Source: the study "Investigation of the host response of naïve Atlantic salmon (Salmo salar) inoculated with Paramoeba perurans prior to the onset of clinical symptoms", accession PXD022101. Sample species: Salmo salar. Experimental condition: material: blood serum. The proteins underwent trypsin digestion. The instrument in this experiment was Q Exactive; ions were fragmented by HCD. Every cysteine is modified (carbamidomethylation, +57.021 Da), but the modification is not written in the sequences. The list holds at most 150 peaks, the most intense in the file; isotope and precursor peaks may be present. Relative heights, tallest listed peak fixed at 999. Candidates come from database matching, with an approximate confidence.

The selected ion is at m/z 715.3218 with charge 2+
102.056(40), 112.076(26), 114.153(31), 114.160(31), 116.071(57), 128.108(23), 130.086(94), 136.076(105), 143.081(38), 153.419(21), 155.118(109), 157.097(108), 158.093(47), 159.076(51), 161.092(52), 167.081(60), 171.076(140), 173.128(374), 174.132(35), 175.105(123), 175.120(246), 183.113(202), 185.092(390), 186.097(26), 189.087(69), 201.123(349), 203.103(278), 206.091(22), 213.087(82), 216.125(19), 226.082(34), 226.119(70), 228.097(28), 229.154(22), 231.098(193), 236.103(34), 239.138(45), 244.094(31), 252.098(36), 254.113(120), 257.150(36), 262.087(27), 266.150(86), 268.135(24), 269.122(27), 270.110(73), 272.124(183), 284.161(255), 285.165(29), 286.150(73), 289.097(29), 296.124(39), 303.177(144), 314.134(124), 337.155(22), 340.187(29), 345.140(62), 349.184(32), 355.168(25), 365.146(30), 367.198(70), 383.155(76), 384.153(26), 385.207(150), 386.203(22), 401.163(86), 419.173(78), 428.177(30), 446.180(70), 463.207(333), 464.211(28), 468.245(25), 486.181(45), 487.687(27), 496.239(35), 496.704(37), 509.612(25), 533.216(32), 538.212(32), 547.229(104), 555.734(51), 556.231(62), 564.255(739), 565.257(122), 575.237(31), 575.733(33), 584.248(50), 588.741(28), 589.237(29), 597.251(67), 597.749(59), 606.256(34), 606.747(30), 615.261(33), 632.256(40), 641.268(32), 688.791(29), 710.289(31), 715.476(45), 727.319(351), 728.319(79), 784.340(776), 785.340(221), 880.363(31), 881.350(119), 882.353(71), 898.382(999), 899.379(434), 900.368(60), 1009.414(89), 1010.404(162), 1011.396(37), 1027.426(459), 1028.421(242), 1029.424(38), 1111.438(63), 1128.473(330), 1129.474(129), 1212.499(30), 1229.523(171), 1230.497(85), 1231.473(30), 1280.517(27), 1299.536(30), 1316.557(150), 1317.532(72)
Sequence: ISTTENGYTCQR [confident]
Calculated mass: 1428.6303 Da
Precursor mass error: -0.9 ppm
Explained intensity: 76%
Bonds covered: 11 of 11
From protein: Plasminogen (plg, A0A1S3S8H0)
Taxon: Salmo salar
Order taken from the database: none
Identified fragments:
102.056	imm. E
136.076	imm. Y
158.093	y1-NH3
161.092	ST-CO internal
171.076	ST-H2O internal
173.128	a2
174.132	a2 13C
175.120	y1
183.113	b2-H2O
185.092	TT-H2O internal
186.097	TT-H2O internal 13C
189.087	ST internal
201.123	b2
203.103	TT internal
213.087	TE-H2O internal
226.082	EN-H2O internal
231.098	TE internal
244.094	EN internal
262.087	TC internal
284.161	b3-H2O
285.165	y2-H2O
286.150	y2-NH3
289.097	CQ internal
303.177	y2
345.140	TEN internal
385.207	b4-H2O
419.173	STTE internal
446.180	y3-NH3
463.207	y3
464.211	y3 13C
547.229	y4-NH3
555.734	y9-H2O^2
556.231	y9-NH3^2
564.255	y4
565.257	y4 13C
606.256	y10-H2O^2
606.747	y10-NH3^2
615.261	y10^2
710.289	y5-NH3
727.319	y5
728.319	y5 13C
784.340	y6
785.340	y6 13C
881.350	y7-NH3
882.353	y7-NH3 13C
898.382	y7
899.379	y7 13C
1009.414	y8-H2O
1010.404	y8-NH3
1027.426	y8
1028.421	y8 13C
1029.424	y8 13C2
1111.438	y9-NH3
1128.473	y9
1129.474	y9 13C
1212.499	y10-NH3
1229.523	y10
1299.536	y11-NH3
1316.557	y11